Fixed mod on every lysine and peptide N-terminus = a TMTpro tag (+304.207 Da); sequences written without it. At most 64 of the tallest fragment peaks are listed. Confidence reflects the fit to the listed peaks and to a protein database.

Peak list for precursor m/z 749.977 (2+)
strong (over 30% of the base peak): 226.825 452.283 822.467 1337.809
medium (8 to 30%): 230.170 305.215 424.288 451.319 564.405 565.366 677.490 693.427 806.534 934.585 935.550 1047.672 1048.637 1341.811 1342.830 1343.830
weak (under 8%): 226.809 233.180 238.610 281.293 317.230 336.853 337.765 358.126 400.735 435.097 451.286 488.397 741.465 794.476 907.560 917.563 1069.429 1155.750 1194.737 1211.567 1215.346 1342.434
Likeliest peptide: FLQEILK - firm, 99%
Elemental formula: C59[13C]14H121N11[15N]4O17
Calculated monoisotopic mass: 1497.9416 Da
Intensity explained: 49%
Bond coverage: 6 of 6
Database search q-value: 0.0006
What each peak is: 305.215 is whole tag | 424.288 is a1 | 451.319 is y1 | 452.283 is b1 | 564.405 is y2 | 565.366 is b2 | 677.490 is y3 | 693.427 is b3 | 741.465 is p-NH3²⁺ | 794.476 is a4 | 806.534 is y4 | 822.467 is b4 | 907.560 is a5 | 917.563 is y5-NH3 | 934.585 is y5 | 935.550 is b5 | 1047.672 is y6 | 1048.637 is b6

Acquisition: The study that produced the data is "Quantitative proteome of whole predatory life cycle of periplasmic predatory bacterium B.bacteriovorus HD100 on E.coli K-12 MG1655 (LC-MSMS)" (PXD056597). The biological source of the sample is Bdellovibrio bacteriovorus HD100. Sample details: strain: HD100 and K-12 MG1655; material: cell pellet; genotype: wild type; medium: Ca/HEPES buffer. Digestion: trypsin. Instrument of acquisition: Orbitrap Fusion Lumos.